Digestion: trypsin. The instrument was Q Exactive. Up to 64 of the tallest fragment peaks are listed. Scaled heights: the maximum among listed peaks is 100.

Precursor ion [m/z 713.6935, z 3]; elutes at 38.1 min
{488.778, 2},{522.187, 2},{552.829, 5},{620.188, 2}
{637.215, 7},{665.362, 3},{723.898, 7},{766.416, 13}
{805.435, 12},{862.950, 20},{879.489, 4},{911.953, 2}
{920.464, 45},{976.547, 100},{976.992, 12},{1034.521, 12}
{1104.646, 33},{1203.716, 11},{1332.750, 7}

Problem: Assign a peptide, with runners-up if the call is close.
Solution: ADLDDYNEVKPITTELFR
Confidence in the match: firm

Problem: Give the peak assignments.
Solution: 665.36 y5; 766.42 y6; 879.49 y7; 976.55 y8; 488.78 y8^2; 1104.65 y9; 552.83 y9^2; 1203.72 y10; 1332.75 y11; 723.90 y12^2; 805.44 y13^2; 862.95 y14^2; 920.46 y15^2; 976.99 y16^2; 1034.52 y17^2; 911.95 y15-NH3^2; 522.19 int. DYNE